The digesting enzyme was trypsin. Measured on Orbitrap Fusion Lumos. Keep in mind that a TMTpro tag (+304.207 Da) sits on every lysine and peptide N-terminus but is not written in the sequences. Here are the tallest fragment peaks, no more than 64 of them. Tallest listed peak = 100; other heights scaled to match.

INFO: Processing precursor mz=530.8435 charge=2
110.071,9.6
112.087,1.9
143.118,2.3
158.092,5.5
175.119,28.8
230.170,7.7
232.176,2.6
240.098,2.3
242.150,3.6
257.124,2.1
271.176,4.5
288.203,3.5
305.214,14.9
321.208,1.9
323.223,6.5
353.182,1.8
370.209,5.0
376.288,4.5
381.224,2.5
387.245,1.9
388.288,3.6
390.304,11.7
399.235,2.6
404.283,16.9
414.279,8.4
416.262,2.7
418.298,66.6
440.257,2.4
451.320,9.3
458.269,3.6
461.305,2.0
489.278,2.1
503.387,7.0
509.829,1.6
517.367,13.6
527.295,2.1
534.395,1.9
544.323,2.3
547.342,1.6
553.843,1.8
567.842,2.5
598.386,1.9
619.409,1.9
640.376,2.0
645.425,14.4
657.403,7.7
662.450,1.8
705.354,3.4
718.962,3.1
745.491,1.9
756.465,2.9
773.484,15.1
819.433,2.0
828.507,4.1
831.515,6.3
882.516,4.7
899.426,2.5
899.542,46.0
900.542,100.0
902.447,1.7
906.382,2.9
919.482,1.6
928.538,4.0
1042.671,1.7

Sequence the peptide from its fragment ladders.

The precursor sits at m/z 530.8435 with charge 2+, so the neutral mass is 1059.672 Da.

y series read C-terminus first; origin at water plus a proton (19.018):
y1 175.119: +156.101 = R
y2 288.203: +113.084 = L/I
y3 416.262: +128.059 = Q
y(n) 544.323: +128.061 = a gap that fits Q, or A + G (order open)
y(n) 657.403: +113.080 = L/I
MH+ exceeds the last y ion by 403.28, corresponding to V with the terminal +304.21

Reading the b ions from the N-terminus, with a proton (1.007) as the start:
b1 404.283: +403.276 = V with the terminal +304.21
b2 517.367: +113.084 = L/I
b(n) 645.425: +128.058 = a gap that fits Q, or A + G (order open)
b(n) 773.484: +128.059 = Q
Remainder from the last b ion to MH+ minus water: 269.19 = a gap that fits L/I + R (order open)

The steps fix VL[128.058 Da]QLR, where a mass stands for residues that they leave open. Any L could be I.

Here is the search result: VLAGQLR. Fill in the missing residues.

Gap 128.058 -> AG (128.059)
The peptide's calculated mass is 1059.673 Da.

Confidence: 0.95
Marked peaks: y1 at 175.119, b1 at 404.283, b5 at 773.484, intact tag at 305.214, b4 at 645.425, b2 at 517.367, y6 at 657.403, y1-NH3 at 158.092, int. LAGQ at 370.209, y2-NH3 at 271.176, a1 at 376.288, int. LAG at 242.150, y2 at 288.203, y3 at 416.262, y3-NH3 at 399.235, y5 at 544.323, int. AGQ at 257.124, y5-NH3 at 527.295, y6-NH3 at 640.376, a5 at 745.491, imm R-NH3 at 112.087